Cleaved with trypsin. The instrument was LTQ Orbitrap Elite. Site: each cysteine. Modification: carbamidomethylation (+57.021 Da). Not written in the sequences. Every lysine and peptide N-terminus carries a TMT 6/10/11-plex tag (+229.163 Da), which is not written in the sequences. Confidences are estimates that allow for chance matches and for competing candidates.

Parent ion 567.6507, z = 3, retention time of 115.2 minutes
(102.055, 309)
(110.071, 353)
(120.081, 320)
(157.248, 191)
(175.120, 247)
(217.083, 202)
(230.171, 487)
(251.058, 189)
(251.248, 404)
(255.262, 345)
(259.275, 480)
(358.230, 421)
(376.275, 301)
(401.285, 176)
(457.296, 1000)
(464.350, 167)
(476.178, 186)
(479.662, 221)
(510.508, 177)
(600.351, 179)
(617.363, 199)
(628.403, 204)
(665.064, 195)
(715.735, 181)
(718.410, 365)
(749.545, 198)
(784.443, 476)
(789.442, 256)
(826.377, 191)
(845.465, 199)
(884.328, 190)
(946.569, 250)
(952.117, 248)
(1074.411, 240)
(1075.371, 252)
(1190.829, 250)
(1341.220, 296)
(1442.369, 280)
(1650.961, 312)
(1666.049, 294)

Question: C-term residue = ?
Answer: Arginine, R.

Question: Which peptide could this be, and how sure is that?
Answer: QVPTEQATSELLR (0.99)

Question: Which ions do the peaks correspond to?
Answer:
| m/z | ion |
|---|---|
| 102.055 | imm(E) |
| 175.120 | y(1)+ |
| 230.171 | intact tag |
| 358.230 | b(1)+ |
| 401.285 | y(3)+ |
| 457.296 | b(2)+ |
| 617.363 | y(5)+ |
| 718.410 | y(6)+ |
| 784.443 | b(5)+ |
| 789.442 | y(7)+ |

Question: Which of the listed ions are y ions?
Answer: y1, y3, y5, y6 and y7.

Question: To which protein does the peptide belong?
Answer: Switch-associated protein 70 (MGAL_10B036835, A0A8B6D610), residues 664 to 676; it is shared, with other genes numbering 1.

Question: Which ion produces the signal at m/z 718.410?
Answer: The peak at m/z 718.410 is assigned to y(6)+, which represents the last 6 residues (TSELLR), charge 1+.